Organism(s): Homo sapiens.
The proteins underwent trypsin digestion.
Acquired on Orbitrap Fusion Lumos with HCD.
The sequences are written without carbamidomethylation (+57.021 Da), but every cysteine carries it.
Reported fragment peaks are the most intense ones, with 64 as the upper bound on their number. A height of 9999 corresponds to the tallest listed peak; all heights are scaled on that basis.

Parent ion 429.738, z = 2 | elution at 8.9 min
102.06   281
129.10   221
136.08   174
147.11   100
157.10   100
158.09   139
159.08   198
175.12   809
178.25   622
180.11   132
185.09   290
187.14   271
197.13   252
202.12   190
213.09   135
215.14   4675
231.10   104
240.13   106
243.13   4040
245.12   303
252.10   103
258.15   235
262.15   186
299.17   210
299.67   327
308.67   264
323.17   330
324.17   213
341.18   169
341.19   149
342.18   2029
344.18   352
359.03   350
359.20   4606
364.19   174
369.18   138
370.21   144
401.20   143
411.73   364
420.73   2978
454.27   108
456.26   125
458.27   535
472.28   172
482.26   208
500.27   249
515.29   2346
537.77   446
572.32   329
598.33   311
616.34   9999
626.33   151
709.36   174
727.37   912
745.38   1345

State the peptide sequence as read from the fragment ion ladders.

The neutral mass of the precursor (m/z 429.738, 2+) is 857.461 Da.

y fragments, read from the C-terminus, starting with one water and one proton (19.018):
y1 175.12: +156.10 = R
y2 262.15: +87.03 = S
y3 359.20: +97.05 = P
y4 458.27: +99.07 = V
y5 515.29: +57.02 = G
y6 616.34: +101.05 = T
y7 745.38: +129.04 = E
Between the last y ion and the whole peptide (MH+): 113.09 = L/I

Beginning at a proton (1.007), read the b ions from the N-terminus:
b2 243.13: +242.12 = a gap (could be E + L/I, or K + N, in either order)
b3 344.18: +101.05 = T
b4 401.20: +57.02 = G
b5 500.27: +99.07 = V
MH+ - H2O - last b ion: 340.19 = residues not identified by this step

The matching peptide is LETGVPSR; 857.461 Da is its calculated mass. The steps do not tell L from I, so the letters chosen there are not shown by the ladders.

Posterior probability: 0.99
Ion assignments: {"y1": 175.12, "y2": 262.15, "y3": 359.20, "y4": 458.27, "y5": 515.29, "y6": 616.34, "y6++": 308.67, "y7": 745.38, "b2": 243.13, "b3": 344.18, "b4": 401.20, "b5": 500.27, "y1-NH3": 158.09, "y2-NH3": 245.12, "y3-H2O": 341.19, "y3-NH3": 342.18, "y6-H2O": 598.33, "y6-H2O++": 299.67, "y7-H2O": 727.37, "y7-H2O++": 364.19, "b5-H2O": 482.26, "a2": 215.14, "a5": 472.28, "parent-H2O++": 420.73, "int GV-CO": 129.10, "int GV": 157.10, "int TG": 159.08, "int PS": 185.09, "int VP": 197.13, "int ET-H2O": 213.09, "int ET": 231.10, "int TGV-H2O": 240.13, "int TGV": 258.15, "int GVPS": 341.18, "immonium E": 102.06}